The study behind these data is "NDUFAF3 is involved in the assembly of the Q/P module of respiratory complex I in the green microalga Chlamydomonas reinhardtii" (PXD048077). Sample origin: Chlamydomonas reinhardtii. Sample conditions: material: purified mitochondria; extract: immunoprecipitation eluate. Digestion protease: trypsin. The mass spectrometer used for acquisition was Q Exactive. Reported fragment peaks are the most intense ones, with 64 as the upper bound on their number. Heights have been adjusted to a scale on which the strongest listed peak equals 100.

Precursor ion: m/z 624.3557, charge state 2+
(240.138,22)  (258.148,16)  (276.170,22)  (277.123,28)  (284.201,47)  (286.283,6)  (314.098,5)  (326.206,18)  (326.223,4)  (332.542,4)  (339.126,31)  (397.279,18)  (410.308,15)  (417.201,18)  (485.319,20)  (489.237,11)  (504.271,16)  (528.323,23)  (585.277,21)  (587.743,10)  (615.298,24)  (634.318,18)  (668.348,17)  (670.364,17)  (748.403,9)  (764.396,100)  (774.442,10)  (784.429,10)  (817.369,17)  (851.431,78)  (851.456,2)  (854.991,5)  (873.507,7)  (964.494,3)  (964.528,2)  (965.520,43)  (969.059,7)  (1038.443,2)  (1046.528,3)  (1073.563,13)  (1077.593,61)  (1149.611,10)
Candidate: GIILSPYLDTR
Reliability: 99%
PTMs: none
Formula: C57H94N14O17
Share of listed intensity explained: 44%
Cleavages seen: 6 of 10
Measured neutral mass: 1246.697 Da
Marked peaks:
- y2, 276.170
- b3, 284.201
- b4, 397.279
- PYLD internal, 489.237
- y4, 504.271
- y6, 764.396
- y7, 851.431
- y8, 964.494
- y9, 1077.593